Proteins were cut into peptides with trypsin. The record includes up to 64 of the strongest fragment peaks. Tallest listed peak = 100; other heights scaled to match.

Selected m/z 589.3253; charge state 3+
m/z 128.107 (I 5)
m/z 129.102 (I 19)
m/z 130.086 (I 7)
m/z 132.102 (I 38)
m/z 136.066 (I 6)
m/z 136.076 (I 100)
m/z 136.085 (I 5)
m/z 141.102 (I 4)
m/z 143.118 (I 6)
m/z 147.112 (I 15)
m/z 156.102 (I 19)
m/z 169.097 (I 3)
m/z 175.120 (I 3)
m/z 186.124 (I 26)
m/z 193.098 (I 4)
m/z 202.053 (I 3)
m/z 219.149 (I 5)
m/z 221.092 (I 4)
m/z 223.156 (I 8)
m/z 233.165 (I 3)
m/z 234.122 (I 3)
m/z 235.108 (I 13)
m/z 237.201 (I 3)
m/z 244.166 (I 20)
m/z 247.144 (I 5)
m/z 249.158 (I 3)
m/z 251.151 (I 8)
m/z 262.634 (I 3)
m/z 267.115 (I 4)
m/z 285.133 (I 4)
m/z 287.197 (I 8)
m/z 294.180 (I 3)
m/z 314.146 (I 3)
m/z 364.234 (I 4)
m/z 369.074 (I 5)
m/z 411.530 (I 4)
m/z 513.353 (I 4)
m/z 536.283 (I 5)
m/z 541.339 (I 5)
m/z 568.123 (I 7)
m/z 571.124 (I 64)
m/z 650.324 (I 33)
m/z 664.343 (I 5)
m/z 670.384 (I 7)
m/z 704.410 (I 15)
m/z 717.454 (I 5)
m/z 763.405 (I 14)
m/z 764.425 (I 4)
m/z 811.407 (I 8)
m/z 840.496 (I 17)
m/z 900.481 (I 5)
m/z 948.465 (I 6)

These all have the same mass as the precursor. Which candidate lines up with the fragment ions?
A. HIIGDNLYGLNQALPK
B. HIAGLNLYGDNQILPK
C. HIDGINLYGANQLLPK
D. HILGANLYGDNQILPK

A: HIIGDNLYGLNQALPK.

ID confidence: 99%
Assigned peaks: 136.076 [immonium Y] | 650.324 [b6] | 244.166 [y2] | 129.102 [y1-H2O] | 840.496 [y8] | 147.112 [y1] | 763.405 [b7] | 223.156 [a2] | 251.151 [b2] | 670.384 [y6] | 130.086 [y1-NH3] | 536.283 [b5] | 664.343 [y12-H2O^2] | 364.234 [b3] | 193.098 [internal-YG-CO] | 221.092 [internal-YG] | 314.146 [internal-NQA]